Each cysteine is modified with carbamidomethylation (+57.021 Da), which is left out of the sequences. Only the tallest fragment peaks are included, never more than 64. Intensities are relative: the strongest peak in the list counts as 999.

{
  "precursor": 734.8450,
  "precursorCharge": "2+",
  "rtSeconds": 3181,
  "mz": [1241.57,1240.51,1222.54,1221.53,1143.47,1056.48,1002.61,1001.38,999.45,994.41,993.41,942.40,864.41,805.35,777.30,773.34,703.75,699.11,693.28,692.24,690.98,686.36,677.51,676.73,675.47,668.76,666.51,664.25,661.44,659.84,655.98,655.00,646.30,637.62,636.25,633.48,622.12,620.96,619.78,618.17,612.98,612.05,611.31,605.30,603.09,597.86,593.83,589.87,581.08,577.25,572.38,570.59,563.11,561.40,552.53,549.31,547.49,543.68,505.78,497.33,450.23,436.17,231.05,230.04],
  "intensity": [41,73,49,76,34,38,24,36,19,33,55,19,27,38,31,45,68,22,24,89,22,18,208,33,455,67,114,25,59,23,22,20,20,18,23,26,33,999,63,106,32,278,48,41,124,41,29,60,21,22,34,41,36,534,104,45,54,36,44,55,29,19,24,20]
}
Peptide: DLPSGGHLSHGYQT
Chance of being right: 99%
Formula: C63H93N19O22; Calculated mass: 1467.6743 Da; Precursor error: +0.8 ppm; Explained intensity: 57%; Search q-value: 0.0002; Organism: Schizosaccharomyces pombe; Order not fixed by the main ion series: G11-Y12
Peak annotations:
- 230.04: y(2)-H2O
- 231.05: y(2)-NH3
- 450.23: y(4)-H2O
- 572.38: y(11)++
- 605.30: y(5)
- 612.05: y(12)-H2O++
- 620.96: y(12)++
- 636.25: a(7)
- 646.30: b(7)-H2O
- 664.25: b(7)
- 666.51: b(13)-H2O++
- 675.47: b(13)++
- 677.51: y(13)++
- 692.24: y(6)
- 693.28: y(6) 13C
- 777.30: b(8)
- 805.35: y(7)
- 864.41: b(9)
- 942.40: y(8)
- 999.45: y(9)
- 1001.38: b(10)
- 1056.48: y(10)
- 1143.47: y(11)
- 1221.53: b(12)
- 1240.51: y(12)
- 1241.57: y(12) 13C

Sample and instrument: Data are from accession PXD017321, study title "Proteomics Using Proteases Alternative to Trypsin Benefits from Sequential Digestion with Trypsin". Taxonomy: Schizosaccharomyces pombe OY26. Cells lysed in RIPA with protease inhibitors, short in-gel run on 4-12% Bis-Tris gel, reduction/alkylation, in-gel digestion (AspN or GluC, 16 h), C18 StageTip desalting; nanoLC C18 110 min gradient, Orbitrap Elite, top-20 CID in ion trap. Recorded for this sample: strain: oy26; material: whole cell lysate; extract: in-gel digest with AspN. Proteolysis: Asp-N. The spectra come from LTQ Orbitrap Elite, and fragmentation was by CID. Expect fragment mass errors of up to 0.5 m/z.